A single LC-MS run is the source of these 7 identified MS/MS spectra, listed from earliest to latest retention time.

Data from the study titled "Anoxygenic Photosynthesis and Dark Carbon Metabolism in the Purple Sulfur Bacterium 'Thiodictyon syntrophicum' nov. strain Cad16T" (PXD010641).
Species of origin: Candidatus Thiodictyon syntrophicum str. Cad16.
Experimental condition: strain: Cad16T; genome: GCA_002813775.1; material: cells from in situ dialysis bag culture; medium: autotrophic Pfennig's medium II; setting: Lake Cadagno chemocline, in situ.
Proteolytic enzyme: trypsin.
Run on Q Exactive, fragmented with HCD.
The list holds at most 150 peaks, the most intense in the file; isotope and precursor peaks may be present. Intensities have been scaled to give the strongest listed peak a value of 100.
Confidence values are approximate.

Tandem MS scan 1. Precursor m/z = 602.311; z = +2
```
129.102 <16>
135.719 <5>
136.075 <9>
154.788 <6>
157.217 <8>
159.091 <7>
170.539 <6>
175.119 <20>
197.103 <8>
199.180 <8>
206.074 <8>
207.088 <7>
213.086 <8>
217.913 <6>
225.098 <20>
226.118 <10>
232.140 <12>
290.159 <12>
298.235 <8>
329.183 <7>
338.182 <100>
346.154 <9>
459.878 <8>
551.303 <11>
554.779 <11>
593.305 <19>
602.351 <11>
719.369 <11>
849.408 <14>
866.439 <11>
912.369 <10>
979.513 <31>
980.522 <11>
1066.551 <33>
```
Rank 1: HSIQTLADYR (prob. 0.99)
Theoretical neutral mass: 1202.6044 Da
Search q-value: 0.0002
From protein: Soluble pyridine nucleotide transhydrogenase (THSYN_02675, A0A2K8U363)
Observed mass: 1202.607 Da
Explained peaks: imm Y at 136.075, y1 at 175.119, a2 at 197.103, b2-H2O at 207.088, b2 at 225.098, int. SIQ at 329.183, b3 at 338.182, precursor-H2O^2 at 593.305, b8-NH3 at 849.408, b8 at 866.439, y8 at 979.513, y8 M+1 at 980.522, y9 at 1066.551

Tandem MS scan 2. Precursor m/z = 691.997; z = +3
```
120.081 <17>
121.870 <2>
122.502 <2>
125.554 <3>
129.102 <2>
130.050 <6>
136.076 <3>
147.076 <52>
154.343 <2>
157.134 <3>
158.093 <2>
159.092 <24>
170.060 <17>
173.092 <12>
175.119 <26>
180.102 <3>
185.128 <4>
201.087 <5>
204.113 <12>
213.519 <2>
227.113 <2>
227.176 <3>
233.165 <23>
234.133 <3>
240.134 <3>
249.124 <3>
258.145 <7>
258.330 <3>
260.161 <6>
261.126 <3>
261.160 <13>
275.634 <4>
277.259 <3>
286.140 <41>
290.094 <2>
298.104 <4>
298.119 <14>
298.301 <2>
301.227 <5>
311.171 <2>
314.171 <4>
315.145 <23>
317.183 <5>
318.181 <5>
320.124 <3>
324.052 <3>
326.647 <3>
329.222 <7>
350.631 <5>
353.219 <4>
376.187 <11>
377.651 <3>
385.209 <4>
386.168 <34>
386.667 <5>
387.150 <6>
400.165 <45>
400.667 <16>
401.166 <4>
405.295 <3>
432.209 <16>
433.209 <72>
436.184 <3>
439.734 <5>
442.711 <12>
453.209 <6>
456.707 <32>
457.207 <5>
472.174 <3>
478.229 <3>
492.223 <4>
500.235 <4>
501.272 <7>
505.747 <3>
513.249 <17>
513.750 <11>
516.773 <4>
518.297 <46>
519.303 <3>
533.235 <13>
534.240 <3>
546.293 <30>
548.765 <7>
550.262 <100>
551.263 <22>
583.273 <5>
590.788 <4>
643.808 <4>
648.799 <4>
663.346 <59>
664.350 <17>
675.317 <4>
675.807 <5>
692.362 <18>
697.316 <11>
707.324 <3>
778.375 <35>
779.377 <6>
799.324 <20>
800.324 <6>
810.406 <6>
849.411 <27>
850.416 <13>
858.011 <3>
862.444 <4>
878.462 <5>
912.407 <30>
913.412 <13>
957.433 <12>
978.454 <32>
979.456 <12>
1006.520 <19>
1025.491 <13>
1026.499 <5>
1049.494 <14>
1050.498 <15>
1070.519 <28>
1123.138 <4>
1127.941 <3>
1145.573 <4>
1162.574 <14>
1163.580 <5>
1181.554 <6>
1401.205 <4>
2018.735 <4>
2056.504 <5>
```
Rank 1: M[+15.9949]PGHM[+15.9949]NVLLAEADIPYDR (prob. 0.98)
Theoretical neutral mass: 2072.9659 Da
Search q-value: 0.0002
From protein: NAD(P) transhydrogenase subunit beta (THSYN_28155, A0A2K8UFV7)
Observed mass: 2072.969 Da
Explained peaks: imm Y at 136.076, int. LA-CO at 157.134, y1-NH3 at 158.093, int. AE-CO at 173.092, y1 at 175.119, int. LA at 185.128, int. AE at 201.087, int. LL at 227.176, int. PY at 261.126, y4^2 at 275.634, int. LAE at 314.171, b6^2 at 350.631, int. LAEA at 385.209, int. AEAD at 387.150, b7^2 at 400.165, b7^2 M+1 at 400.667, b7^2 M+2 at 401.166, y3-NH3 at 436.184, y3 at 453.209, b8^2 at 456.707, b8^2 M+1 at 457.207, b9^2 at 513.249, b9^2 M+1 at 513.750, y4-NH3 at 533.235, y4-NH3 M+1 at 534.240, b10^2 at 548.765, y4 at 550.262, y4 M+1 at 551.263, y5 at 663.346, y5 M+1 at 664.350, b13-H2O^2 at 697.316, y6 at 778.375, y6 M+1 at 779.377, b7 at 799.324, b7 M+1 at 800.324, y7 at 849.411, y7 M+1 at 850.416, b8 at 912.407, b8 M+1 at 913.412, y8 at 978.454, y8 M+1 at 979.456, b9 at 1025.491, b9 M+1 at 1026.499, y9 at 1049.494, y9 M+1 at 1050.498, y10 at 1162.574, y10 M+1 at 1163.580

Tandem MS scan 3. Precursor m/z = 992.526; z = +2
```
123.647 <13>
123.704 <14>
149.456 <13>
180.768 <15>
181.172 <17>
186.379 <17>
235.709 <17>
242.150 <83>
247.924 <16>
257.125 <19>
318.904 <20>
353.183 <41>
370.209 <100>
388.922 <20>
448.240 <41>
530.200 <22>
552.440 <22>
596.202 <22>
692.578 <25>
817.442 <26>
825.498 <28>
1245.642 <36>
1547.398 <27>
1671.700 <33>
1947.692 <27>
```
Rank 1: LQQLQQDALEQLQATEK (prob. 0.90)
Theoretical neutral mass: 1983.0273 Da
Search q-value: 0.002
From protein: DUF2059 domain-containing protein (THSYN_27125, A0A2K8UFG7)
Observed mass: 1983.037 Da
Explained peaks: b2 at 242.150, int. QQ at 257.125, b3-NH3 at 353.183, b3 at 370.209, y4 at 448.240, y7 at 817.442, y11 at 1245.642

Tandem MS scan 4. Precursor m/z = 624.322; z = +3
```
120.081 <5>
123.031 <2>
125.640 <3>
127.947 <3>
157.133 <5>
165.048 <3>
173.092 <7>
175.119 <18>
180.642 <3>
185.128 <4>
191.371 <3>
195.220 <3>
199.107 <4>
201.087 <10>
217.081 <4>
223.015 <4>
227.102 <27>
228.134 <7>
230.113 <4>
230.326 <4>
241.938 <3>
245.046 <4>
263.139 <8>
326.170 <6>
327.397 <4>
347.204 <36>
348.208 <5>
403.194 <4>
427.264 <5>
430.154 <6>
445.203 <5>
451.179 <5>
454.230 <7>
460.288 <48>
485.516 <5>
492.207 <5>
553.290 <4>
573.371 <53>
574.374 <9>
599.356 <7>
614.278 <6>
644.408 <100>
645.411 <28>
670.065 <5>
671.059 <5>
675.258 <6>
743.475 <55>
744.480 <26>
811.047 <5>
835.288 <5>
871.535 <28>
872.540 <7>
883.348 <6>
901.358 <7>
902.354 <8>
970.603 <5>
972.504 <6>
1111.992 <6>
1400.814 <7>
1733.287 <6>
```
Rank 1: AENDTGSPEVQVALLTAR (prob. 0.99)
Theoretical neutral mass: 1869.9432 Da
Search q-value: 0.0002
From protein: Small ribosomal subunit protein uS15 (rpsO, A0A2K8U6G8)
Observed mass: 1869.944 Da
Explained peaks: int. AL-CO at 157.133, a2 at 173.092, y1 at 175.119, int. AL at 185.128, int. PE-CO at 199.107, b2 at 201.087, int. DT at 217.081, int. PE at 227.102, int. VQ at 228.134, int. PEV at 326.170, y3 at 347.204, y3 M+1 at 348.208, y8-H2O^2 at 427.264, b4 at 430.154, int. PEVQ at 454.230, y4 at 460.288, y5 at 573.371, y5 M+1 at 574.374, y6 at 644.408, y6 M+1 at 645.411, b7 at 675.258, y7 at 743.475, y7 M+1 at 744.480, y8 at 871.535, y8 M+1 at 872.540, b9-H2O at 883.348, b9 at 901.358, b9 M+1 at 902.354, y9 at 970.603

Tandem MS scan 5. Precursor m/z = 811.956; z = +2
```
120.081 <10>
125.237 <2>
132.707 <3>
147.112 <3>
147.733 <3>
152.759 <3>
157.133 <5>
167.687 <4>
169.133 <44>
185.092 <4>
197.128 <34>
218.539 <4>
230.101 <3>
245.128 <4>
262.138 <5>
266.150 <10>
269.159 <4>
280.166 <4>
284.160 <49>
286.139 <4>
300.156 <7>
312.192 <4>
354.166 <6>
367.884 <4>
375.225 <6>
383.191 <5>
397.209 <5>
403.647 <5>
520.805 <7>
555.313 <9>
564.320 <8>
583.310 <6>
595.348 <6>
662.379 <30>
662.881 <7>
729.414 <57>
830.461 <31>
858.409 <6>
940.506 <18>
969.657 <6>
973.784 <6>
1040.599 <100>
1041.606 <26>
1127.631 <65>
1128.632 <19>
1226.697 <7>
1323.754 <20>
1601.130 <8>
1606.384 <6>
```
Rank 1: ADLPVSPITPSAVLDK (prob. 0.99)
Theoretical neutral mass: 1621.8927 Da
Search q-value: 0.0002
From protein: ABC transporter substrate-binding protein (THSYN_11015, A0A2K8U8Q8)
Observed mass: 1621.897 Da
Explained peaks: y1 at 147.112, int. PV-CO at 169.133, int. SP at 185.092, int. PV at 197.128, y2 at 262.138, int. PVS-H2O at 266.150, int. PVS at 284.160, int. TPS at 286.139, b3 at 300.156, int. PIT at 312.192, y3 at 375.225, b4 at 397.209, y10^2 at 520.805, y11-H2O^2 at 555.313, y11^2 at 564.320, b6 at 583.310, int. PVSPIT at 595.348, y13^2 at 662.379, y13^2 M+1 at 662.881, y7 at 729.414, y8 at 830.461, y10 at 1040.599, y10 M+1 at 1041.606, y11 at 1127.631, y11 M+1 at 1128.632, y12 at 1226.697, y13 at 1323.754

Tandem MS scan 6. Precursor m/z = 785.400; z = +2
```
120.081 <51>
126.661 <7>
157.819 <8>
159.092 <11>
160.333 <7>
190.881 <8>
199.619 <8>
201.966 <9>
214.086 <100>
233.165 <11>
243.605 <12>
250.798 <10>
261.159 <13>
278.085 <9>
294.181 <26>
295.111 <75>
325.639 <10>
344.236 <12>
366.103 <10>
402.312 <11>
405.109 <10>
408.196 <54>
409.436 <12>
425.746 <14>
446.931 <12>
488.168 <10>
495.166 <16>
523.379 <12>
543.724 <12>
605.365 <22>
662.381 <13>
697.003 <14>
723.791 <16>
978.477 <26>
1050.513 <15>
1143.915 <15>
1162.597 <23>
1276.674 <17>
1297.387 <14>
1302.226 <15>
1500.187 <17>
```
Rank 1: FM[+15.9949]ILADEEPTIFK (prob. 0.90)
Theoretical neutral mass: 1568.7796 Da
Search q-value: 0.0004
From protein: Magnesium-protoporphyrin IX monomethyl ester anaerobic oxidative cyclase (THSYN_31385, A0A2K8UIS9)
Observed mass: 1568.785 Da
Explained peaks: imm F at 120.081, y2 at 294.181, b2 at 295.111, b3 at 408.196, y5 at 605.365, y8 at 978.477, y10 at 1162.597

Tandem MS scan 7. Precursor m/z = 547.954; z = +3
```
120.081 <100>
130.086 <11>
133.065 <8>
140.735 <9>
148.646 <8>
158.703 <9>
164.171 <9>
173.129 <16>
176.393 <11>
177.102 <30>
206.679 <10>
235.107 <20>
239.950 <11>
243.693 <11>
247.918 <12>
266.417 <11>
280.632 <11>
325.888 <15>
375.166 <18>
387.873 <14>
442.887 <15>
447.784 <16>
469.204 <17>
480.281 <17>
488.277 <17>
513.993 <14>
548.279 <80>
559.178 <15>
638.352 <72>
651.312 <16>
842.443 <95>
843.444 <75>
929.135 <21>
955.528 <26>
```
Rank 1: NGDTVSLIGFGTFSVK (prob. 0.90)
Theoretical neutral mass: 1640.8410 Da
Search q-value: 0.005
From protein: DNA-binding protein HU (THSYN_17760, A0A2K8UAP5)
Observed mass: 1640.840 Da
Explained peaks: imm F at 120.081, y1-NH3 at 130.086, int. FS at 235.107, b5-H2O at 469.204, y4 at 480.281, y6 at 638.352, y8 at 842.443, y8 M+1 at 843.444, y9 at 955.528